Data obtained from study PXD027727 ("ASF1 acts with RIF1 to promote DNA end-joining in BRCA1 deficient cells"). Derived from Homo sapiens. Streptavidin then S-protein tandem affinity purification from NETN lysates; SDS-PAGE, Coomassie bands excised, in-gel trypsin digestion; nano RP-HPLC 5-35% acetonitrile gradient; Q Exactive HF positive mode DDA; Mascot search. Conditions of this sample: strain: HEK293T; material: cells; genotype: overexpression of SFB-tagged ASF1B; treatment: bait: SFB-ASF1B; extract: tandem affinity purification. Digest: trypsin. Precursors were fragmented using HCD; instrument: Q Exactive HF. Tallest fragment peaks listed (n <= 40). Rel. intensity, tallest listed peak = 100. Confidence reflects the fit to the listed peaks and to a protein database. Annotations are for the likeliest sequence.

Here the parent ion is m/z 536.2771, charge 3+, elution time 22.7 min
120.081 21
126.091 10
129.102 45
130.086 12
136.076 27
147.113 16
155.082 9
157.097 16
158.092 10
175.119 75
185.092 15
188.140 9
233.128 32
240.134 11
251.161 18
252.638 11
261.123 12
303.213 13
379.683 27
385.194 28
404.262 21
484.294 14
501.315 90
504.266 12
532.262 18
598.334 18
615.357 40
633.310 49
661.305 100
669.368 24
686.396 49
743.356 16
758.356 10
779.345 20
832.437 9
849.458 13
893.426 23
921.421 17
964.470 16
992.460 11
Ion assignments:
y1 +R 175.119
y2 +K 303.213
y3 +T 404.262
y4 +P 501.315
y4 2+ 251.161
y5 +N 615.357
y6 +A 686.396
y7 +Y 849.458
b4 385.194
b5 +F 532.262
b6 +E 661.305
b7 +P 758.356
b7 2+ 379.683
b8 +Y 921.421
b9 +A 992.460
y1-NH3 158.092
y5-NH3 598.334
y6-NH3 669.368
y7-NH3 832.437
a5 504.266
a6 633.310
a8 893.426
int PY-CO 233.128
int PY 261.123
imm. F 120.081
imm. Y 136.076
Match: GGNRFEPYANPTKR (99%)
Theoretical neutral mass: 1605.8012 Da
Matched intensity: 78%
Bonds covered: 10 of 13
Species: Homo sapiens
Order not fixed by the main ion series: G1-R4